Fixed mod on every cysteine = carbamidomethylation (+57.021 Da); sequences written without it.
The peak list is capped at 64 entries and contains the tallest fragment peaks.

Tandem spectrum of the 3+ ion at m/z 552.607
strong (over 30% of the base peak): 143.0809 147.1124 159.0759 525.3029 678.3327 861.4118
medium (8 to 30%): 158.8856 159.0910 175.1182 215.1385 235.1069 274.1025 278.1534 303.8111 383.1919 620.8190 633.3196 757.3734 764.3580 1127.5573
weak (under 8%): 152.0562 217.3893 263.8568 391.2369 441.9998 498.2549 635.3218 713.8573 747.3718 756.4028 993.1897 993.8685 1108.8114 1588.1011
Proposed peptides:
1. AASADLDQQHIDLMK, 99%
Elemental formula: C69H114N20O25S
Calculated monoisotopic mass: 1654.7985 Da
Backbone bonds with an ion: 9 of 14
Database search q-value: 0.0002
Source protein: Structural maintenance of chromosomes protein 5 (smc-5, Q18237)
Species: Caenorhabditis elegans
Peaks accounted for: 143.0809 [b2]; 147.1124 [y1]; 274.1025 [int(SAD)]; 278.1534 [y2]; 391.2369 [y3]; 498.2549 [y8-NH3^2]; 620.8190 [y10^2]; 678.3327 [y11^2]; 713.8573 [y12^2]; 756.4028 [y6]; 757.3734 [y13^2]; 1127.5573 [y9]

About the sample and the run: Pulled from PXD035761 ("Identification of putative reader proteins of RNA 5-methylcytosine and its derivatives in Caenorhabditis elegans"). The sample was taken from Caenorhabditis elegans. Experimental condition: material: whole worm lysate, RNA bait pulldown; time: gravid adult; medium: NGM plates with E. coli HB101. The protein sample was treated with trypsin for digestion. Instrument | Q Exactive. Processing: isotope clusters collapsed and converted to charge 1; other peaks left as measured.